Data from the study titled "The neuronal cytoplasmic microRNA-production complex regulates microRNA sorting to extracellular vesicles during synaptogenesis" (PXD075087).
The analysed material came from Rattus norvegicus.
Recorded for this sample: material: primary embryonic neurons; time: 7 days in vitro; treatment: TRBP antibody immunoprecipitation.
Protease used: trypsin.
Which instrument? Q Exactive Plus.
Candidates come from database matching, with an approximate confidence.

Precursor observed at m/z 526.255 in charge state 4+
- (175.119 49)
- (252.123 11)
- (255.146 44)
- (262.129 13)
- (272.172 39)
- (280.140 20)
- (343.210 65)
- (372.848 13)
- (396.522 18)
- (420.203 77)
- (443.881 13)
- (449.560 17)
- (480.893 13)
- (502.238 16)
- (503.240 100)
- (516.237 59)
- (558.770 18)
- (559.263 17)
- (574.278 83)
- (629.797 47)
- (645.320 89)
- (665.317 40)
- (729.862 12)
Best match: AAHEEERAHLNAQAAC(cam)APR
Certainty: confident
Alternatives: none
Modifications: carbamidomethylation on C16 | Formula: C85H136N32O29S | Calculated monoisotopic mass: 2100.9872 Da | Share of listed intensity explained: 86% | Protein: Nestin (Nes, P21263) | Residues: 142-160 | Taxon: Rattus norvegicus | Precursor neutral mass: 2100.991 Da
Peaks accounted for:
- y1, 175.119
- y4(2+), 252.123
- y2-17, 255.146
- b3-18, 262.129
- y2, 272.172
- b3, 280.140
- y3, 343.210
- b11(3+), 420.203
- b12(3+), 443.881
- y4, 503.240
- b9(2+), 516.237
- y5, 574.278
- b11(2+), 629.797
- y6, 645.320
- b12(2+), 665.317